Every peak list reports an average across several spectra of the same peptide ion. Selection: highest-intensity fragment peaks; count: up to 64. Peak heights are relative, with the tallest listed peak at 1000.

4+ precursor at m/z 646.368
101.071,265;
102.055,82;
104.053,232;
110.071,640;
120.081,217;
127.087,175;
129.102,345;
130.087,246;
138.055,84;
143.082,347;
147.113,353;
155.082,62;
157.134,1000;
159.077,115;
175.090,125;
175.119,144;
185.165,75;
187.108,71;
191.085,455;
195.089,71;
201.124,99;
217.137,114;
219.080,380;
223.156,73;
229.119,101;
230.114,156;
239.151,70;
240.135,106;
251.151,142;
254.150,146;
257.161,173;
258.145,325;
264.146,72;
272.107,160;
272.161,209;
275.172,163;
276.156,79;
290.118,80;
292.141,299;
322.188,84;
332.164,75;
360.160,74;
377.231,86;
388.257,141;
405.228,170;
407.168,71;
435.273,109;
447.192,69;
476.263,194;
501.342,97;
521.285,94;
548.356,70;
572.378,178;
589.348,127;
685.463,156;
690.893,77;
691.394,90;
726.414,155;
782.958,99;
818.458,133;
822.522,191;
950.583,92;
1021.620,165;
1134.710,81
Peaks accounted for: 147.11 -> y1; 275.17 -> y2; 388.26 -> y3; 501.34 -> y4; 572.38 -> y5; 685.46 -> y6; 822.52 -> y7; 950.58 -> y8; 1021.62 -> y9; 1134.71 -> y10; 272.16 -> b3; 129.10 -> y1-18; 130.09 -> y1-17; 257.16 -> y2-18; 258.15 -> y2-17; 254.15 -> b3-18; 157.13 -> a2; 127.09 -> int PG-28; 155.08 -> int PG; 159.08 -> int AS; 191.09 -> int SM-28; 195.09 -> int GH; 201.12 -> int LD-28; 219.08 -> int SM; 223.16 -> int HL-28; 229.12 -> int LD; 230.11 -> int TQ; 251.15 -> int HL; 272.11 -> int ASM-18; 290.12 -> int ASM; 292.14 -> int PGH; 322.19 -> int HLA; 332.16 -> int SML; 360.16 -> int MLD; 405.23 -> int PGHL; 407.17 -> int DPGH; 435.27 -> int HLAL; 447.19 -> int SMLD; 476.26 -> int PGHLA; 589.35 -> int PGHLAL; 101.07 -> Q immonium; 104.05 -> M immonium; 110.07 -> H immonium
Best candidate: LASMLDPGHLALTQIAQHLALLQK (prob. 90%)
Chemical formula: C116H196N32O32S
Calculated mass: 2581.4414 Da
Matched intensity: 78%
Backbone bonds with an ion: 11 of 23
Source protein: Uncharacterized protein YjcZ (yjcZ, P39267)
Taxon: Escherichia coli

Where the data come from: Organism(s): Escherichia coli. Fragmentation = HCD.